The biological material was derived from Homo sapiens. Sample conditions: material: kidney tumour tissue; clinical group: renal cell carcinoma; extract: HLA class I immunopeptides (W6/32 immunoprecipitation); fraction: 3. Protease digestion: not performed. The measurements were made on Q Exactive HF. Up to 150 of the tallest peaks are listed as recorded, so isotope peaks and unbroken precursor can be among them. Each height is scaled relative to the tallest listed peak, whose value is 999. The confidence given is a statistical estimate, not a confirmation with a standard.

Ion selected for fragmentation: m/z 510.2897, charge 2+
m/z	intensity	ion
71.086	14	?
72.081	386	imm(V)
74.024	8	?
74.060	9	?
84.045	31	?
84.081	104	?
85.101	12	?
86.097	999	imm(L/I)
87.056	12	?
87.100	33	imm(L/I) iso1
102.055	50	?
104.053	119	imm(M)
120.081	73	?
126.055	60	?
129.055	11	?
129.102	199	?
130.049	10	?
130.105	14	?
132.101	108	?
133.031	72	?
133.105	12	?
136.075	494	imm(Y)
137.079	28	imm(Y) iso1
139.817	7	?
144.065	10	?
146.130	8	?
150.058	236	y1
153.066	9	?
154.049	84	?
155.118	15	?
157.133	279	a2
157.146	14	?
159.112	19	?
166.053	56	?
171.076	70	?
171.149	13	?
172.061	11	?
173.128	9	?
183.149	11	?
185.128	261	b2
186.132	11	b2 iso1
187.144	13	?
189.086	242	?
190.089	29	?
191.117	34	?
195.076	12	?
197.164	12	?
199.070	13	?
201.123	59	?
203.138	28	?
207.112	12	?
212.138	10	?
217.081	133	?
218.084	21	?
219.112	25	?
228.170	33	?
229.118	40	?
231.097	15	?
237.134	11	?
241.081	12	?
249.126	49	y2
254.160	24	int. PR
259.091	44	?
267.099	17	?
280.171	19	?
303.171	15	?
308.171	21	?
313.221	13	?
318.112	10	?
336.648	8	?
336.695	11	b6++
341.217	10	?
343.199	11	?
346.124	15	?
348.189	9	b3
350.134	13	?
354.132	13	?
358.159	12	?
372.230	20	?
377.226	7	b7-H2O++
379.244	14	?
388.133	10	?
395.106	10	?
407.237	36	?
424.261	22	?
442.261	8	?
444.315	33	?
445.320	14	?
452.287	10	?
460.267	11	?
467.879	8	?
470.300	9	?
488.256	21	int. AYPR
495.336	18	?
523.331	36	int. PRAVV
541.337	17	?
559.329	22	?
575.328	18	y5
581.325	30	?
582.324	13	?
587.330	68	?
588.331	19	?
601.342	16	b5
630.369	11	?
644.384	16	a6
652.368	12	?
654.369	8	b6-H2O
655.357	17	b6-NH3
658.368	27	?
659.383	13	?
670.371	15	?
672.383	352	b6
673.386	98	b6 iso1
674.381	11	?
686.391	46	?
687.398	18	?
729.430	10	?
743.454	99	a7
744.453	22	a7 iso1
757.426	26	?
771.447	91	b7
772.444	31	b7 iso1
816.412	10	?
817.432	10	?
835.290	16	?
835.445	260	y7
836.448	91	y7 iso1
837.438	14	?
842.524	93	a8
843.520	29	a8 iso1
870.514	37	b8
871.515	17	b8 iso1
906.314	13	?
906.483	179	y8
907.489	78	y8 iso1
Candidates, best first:
- IAYPRAVVM (high)
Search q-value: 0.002 | Taxon: Homo sapiens | Observed mass: 1018.565 Da